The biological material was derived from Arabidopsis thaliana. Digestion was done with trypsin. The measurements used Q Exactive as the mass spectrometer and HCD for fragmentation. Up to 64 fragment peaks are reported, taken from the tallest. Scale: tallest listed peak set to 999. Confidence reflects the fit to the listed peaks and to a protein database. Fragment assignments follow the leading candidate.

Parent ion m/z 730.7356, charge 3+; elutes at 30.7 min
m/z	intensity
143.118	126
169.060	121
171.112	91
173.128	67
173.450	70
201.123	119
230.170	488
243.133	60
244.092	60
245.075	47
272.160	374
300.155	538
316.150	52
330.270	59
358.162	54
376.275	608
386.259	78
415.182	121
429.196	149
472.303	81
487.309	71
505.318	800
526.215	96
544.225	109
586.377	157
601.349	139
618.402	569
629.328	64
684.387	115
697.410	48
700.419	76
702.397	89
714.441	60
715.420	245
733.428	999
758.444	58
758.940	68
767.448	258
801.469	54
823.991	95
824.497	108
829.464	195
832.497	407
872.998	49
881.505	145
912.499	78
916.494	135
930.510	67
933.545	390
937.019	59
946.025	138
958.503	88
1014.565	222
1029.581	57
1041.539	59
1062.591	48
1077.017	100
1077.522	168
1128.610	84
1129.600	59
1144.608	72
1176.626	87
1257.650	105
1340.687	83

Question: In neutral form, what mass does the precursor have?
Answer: 2189.185 Da, from (m/z − 1.00728) × 3.

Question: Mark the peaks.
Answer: 376.275 is y1+ +K[TMT6plex], 505.318 is y2+ +E, 618.402 is y3+ +L, 733.428 is y4+ +D, 832.497 is y5+ +V, 933.545 is y6+ +T, 1062.591 is y7+ +E, 1176.626 is y8+ +N, 767.448 is y9++ +K[TMT6plex], 823.991 is y10++ +I, 881.505 is y11++ +D, 946.025 is y12++ +E, 300.155 is b3+ +[Acetyl]-SGL, 429.196 is b4+ +E, 544.225 is b5+ +D, 1014.565 is b7+ +IK[TMT6plex], 1128.610 is b8+ +N, 1257.650 is b9+ +E, 629.328 is b9++, 487.309 is y2-H2O+, 715.420 is y4-H2O+, 758.444 is y9-H2O++, 758.940 is y9-NH3++, 937.019 is y12-H2O++, 169.060 is b2-H2O+, 526.215 is b5-H2O+, 1340.687 is b10-H2O+, 272.160 is a3+, 143.118 is GL-CO internal, 171.112 is GL internal, 173.128 is TV-CO internal, 201.123 is TV internal, 243.133 is LE internal, 244.092 is NE internal, 245.075 is ED internal, 316.150 is TVD internal, 358.162 is LED internal, 415.182 is GLED internal, 586.377 is DIK[TMT6plex] internal, 601.349 is K[TMT6plex]NE internal, 700.419 is DIK[TMT6plex]N internal, 702.397 is K[TMT6plex]NET internal, 230.170 is whole tag, 824.497 is y10++ isotope

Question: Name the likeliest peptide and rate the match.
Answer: [Acetyl]-SGLEDIK[TMT6plex]NETVDLEK[TMT6plex] (secure)